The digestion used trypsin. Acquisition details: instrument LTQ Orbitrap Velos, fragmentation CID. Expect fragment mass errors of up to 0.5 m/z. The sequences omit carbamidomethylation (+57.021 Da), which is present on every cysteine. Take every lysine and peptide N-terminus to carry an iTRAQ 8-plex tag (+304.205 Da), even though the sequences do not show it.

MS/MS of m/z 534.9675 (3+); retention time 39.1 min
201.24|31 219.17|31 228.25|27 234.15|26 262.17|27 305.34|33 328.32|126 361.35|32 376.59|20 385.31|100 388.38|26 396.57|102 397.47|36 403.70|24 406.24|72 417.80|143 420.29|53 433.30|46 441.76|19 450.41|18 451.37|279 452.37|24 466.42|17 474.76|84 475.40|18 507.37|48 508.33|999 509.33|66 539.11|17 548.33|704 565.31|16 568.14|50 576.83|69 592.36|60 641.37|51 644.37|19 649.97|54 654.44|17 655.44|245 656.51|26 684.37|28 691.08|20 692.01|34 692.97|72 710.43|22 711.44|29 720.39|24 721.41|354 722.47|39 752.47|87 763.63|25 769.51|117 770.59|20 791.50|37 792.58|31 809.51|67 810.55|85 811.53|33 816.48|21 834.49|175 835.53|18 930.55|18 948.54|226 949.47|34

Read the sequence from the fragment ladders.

Precursor m/z 534.9675, charge 3+, neutral mass 1601.881 Da.

In the y series, reading runs from the C-terminus and begins at water plus a proton (19.018):
y1 451.37: +432.35 = K(+304.21)
y2 508.33: +56.96 = G
y3 655.44: +147.11 = F
y4 769.51: +114.07 = N
MH+ minus the last y ion: 833.38 = possibly K(+304.21) + P, after taking off the terminal +304.21

b series, read from the N-terminus, beginning at a proton (1.007):
b1 406.24: +405.23 = T with the terminal +304.21
b ion 592.36: +186.12 = possibly W, or A + D, or E + G, or S + V
b ion 721.41: +129.05 = E
b ion 834.49: +113.08 = L/I
b ion 948.54: +114.05 = N
Remainder from the last b ion to MH+ minus water: 636.34 = a gap that this step does not resolve

These singly charged ions give only part of the sequence: T[186.12]ELNFGK. L stands for leucine or isoleucine, which have the same mass.

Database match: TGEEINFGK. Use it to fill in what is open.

- GE: calculated 186.064, observed 186.12
Whole peptide: calculated 1601.887 Da, measured 1601.881.

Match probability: 0.99
Peaks accounted for: {"y1": 451.37, "y2": 508.33, "y3": 655.44, "y3++": 328.32, "y4": 769.51, "y4++": 385.31, "b1": 406.24, "b3": 592.36, "b4": 721.41, "b4++": 361.35, "b5": 834.49, "b5++": 417.80, "b6": 948.54, "b6++": 474.76, "b7++": 548.33, "b8++": 576.83, "y4-NH3": 752.47, "b5-H2O": 816.48, "y1 13C": 452.37, "y2 13C": 509.33, "y3 13C": 656.51, "b4 13C": 722.47, "y4 13C": 770.59, "b5 13C": 835.53, "b6 13C": 949.47}